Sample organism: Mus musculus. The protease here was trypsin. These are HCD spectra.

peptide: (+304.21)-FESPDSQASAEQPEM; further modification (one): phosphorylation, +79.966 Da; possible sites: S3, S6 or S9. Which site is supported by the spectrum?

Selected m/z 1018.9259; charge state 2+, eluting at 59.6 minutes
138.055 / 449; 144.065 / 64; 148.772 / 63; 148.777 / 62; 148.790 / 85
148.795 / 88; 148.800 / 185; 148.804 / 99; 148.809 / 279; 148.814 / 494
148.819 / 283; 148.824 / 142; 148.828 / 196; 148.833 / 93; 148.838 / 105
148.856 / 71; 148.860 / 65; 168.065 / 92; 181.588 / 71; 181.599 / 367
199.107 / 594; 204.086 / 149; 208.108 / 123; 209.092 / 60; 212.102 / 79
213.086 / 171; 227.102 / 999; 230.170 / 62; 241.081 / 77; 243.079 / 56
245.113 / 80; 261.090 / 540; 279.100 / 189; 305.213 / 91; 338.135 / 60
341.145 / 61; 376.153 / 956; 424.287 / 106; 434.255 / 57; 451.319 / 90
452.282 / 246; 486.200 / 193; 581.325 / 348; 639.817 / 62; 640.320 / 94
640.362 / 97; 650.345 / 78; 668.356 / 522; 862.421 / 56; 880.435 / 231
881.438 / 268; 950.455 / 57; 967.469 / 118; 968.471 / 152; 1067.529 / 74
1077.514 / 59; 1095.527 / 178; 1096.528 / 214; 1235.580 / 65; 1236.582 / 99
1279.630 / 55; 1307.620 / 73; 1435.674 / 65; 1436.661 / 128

The site is S9, and the peptide is written (+304.21)-FESPDSQAS(+79.97)AEQPEM. With the modification on S9 there is a fit to b6 at 967.469 and b7 at 1095.527; with it on S6 there is not. There is a fit between b3 at 668.356, b5 at 880.435 and b7 at 1095.527 and S9, and none between b3 at 668.356, b5 at 880.435 and b7 at 1095.527 and S3.

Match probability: 99%
Peak assignments: y2-H2O at 261.090, y2 at 279.100, intact tag at 305.213, y3 at 376.153, a1 at 424.287, b1 at 452.282, y4-H2O at 486.200, b2 at 581.325, a3 at 640.362, b3-H2O at 650.345, b3 at 668.356, b5-H2O at 862.421, b5 at 880.435, b6 at 967.469, a7 at 1067.529, b7-H2O at 1077.514, b7 at 1095.527, b7 13C at 1096.528, b9-H3PO4 at 1235.580, b11-H3PO4 at 1435.674